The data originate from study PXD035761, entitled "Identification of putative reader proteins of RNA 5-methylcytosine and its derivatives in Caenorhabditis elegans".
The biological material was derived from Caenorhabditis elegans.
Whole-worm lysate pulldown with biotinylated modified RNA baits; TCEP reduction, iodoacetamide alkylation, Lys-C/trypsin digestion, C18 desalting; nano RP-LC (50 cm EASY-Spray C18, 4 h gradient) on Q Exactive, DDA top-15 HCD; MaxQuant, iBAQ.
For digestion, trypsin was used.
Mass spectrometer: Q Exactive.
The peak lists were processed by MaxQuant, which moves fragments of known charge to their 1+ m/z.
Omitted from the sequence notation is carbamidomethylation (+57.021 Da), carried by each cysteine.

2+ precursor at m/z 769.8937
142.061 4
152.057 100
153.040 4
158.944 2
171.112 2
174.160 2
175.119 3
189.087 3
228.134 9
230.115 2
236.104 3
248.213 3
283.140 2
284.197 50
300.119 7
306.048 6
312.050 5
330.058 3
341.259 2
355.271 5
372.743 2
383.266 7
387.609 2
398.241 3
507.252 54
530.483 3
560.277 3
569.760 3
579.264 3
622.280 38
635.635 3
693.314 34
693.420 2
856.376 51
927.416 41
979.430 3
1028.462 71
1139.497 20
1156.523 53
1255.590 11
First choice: LGIVQTAYAN[+0.9840]GSSTR [0.99]
Formula: C65H107N19O24
Backbone bonds with an ion: 10 of 14
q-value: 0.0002
Protein match: Phosphoacetylglucosamine mutase (pgm-3, Q19680)
Residues: 342-356
Taxon: Caenorhabditis elegans
Measured neutral mass: 1537.773 Da
Fragment annotation:
1028.462 y10+
507.252 y5+
1156.523 y11+
856.376 y8+
284.197 b3+
927.416 y9+
622.280 y6+
693.314 y7+
1139.497 y11-NH3+
1255.590 y12+
228.134 int VQ
383.266 b4+
355.271 a4+
189.087 int ST
175.119 y1+
569.760 y11-H2O++
398.241 int GIVQ
171.112 b2+
230.115 int QT